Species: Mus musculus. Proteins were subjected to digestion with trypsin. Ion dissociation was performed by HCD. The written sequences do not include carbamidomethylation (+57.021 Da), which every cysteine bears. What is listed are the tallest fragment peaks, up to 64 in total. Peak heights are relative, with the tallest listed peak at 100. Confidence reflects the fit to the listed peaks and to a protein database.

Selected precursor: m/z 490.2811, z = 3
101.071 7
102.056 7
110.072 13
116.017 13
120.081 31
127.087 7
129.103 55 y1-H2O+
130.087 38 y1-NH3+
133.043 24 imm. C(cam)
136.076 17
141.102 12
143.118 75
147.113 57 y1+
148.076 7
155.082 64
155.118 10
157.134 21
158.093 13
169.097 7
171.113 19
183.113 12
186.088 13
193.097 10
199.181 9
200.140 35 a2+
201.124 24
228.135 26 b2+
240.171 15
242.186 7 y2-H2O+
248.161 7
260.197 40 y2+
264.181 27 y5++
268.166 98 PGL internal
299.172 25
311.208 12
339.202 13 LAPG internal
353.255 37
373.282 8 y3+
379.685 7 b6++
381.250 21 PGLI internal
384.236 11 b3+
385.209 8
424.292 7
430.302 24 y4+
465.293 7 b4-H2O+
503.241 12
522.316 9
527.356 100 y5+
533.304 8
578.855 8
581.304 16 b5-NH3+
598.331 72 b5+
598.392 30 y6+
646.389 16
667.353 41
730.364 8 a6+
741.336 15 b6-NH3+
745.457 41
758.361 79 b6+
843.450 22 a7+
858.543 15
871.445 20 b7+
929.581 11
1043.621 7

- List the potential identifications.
  1) NIRVN[Deamidated]CLAPGLIK | very strong

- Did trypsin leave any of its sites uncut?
  Yes, 1; the enzyme did not cut after R3.